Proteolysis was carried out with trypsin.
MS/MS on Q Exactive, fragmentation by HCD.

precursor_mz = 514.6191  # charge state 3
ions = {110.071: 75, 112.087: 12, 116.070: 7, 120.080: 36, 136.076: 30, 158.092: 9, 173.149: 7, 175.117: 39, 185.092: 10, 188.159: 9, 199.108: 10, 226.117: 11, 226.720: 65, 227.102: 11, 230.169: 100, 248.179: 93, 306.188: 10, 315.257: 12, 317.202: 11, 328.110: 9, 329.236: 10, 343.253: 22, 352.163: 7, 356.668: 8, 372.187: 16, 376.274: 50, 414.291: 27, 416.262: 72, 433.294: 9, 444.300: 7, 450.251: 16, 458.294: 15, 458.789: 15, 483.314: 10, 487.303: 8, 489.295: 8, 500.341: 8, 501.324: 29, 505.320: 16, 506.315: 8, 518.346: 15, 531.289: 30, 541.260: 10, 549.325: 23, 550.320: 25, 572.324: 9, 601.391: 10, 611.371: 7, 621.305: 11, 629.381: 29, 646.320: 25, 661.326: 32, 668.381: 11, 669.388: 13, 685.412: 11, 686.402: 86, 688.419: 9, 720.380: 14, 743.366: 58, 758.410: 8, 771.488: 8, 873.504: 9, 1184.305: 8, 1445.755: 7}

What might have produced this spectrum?
(+229.16)-IASQGLPDDAGIR, 0.99

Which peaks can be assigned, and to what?
175.117: y1; 416.262: y4; 531.289: y5; 646.320: y6; 743.366: y7; 372.187: y7++; 343.253: b1; 414.291: b2; 501.324: b3; 629.381: b4; 686.402: b5; 158.092: y1-NH3; 483.314: b3-H2O; 611.371: b4-H2O; 315.257: a1; 601.391: a4; 328.110: int(PDD); 112.087: immonium R-NH3; 230.169: cleaved tag